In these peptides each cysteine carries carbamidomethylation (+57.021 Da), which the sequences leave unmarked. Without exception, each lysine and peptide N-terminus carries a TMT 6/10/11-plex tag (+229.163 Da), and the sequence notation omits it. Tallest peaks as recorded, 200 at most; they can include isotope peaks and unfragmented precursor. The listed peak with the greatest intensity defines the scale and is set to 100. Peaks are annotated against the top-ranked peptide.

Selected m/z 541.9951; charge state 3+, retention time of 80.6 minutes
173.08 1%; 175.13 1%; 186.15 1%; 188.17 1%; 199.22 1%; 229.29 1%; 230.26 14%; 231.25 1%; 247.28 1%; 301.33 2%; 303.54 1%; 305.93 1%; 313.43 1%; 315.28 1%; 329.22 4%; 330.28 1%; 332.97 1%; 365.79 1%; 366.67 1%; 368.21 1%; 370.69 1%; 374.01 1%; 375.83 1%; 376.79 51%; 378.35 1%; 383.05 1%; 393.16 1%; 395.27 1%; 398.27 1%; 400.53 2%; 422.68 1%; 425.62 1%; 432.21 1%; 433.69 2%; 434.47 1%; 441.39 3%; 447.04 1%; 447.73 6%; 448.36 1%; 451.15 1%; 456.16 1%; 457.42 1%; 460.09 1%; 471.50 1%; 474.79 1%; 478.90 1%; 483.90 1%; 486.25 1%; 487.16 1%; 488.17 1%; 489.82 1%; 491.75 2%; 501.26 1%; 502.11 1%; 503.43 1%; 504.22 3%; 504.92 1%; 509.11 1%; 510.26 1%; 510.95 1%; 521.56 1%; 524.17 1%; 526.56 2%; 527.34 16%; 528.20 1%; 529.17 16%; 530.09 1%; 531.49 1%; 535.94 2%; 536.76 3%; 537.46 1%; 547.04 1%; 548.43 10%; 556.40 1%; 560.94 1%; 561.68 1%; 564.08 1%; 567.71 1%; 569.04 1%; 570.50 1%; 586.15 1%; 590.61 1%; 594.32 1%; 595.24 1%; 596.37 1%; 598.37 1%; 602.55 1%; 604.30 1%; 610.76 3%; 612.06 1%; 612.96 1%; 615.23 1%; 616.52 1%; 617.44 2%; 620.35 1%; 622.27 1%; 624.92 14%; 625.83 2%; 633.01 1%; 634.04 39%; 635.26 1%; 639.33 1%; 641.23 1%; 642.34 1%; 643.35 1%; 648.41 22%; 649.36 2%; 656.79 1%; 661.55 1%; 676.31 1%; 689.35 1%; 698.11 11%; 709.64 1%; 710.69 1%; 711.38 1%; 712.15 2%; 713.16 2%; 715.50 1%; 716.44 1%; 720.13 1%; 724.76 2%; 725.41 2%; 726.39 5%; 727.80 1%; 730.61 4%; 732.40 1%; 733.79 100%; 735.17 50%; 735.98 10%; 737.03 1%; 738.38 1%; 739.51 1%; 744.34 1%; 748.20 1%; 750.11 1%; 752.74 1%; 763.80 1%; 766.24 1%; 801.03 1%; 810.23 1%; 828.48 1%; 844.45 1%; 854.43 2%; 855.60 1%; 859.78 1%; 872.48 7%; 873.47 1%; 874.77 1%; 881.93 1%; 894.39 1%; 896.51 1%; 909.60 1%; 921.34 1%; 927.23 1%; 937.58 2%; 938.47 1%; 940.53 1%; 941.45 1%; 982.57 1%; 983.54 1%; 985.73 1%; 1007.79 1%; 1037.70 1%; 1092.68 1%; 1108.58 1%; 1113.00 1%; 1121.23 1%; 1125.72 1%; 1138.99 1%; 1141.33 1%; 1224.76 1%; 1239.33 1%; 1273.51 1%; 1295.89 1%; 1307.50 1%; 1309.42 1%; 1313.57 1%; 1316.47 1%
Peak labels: 617.44 y3 +IQK, 730.61 y4 +L, 441.39 y5 2+ +E[+21.9819], 548.43 y7 2+ +IT, 648.41 y9 2+ +AE, 329.22 b1 +V, 529.17 b3 +AE, 447.73 b6 2+ +ITE[+21.9819], 624.92 b9 2+ +LIQ, 725.41 b5-H2O, 301.33 a1, 530.09 b3 M+1
Plausible peptides:
* VAEITELIQK with a sodium ion in place of a proton (+21.982 Da); the site is not settled [about even, 40%]

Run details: Organisms in this study: Homo sapiens and Mus musculus. The sample: material: sorted blood reticulocytes; method: TMT multiplexed, SPS-MS3 with FAIMS; fraction: BPRP fraction 12. Digestion: trypsin. The data were collected using CID fragmentation. Expect fragment mass errors of up to 0.5 m/z.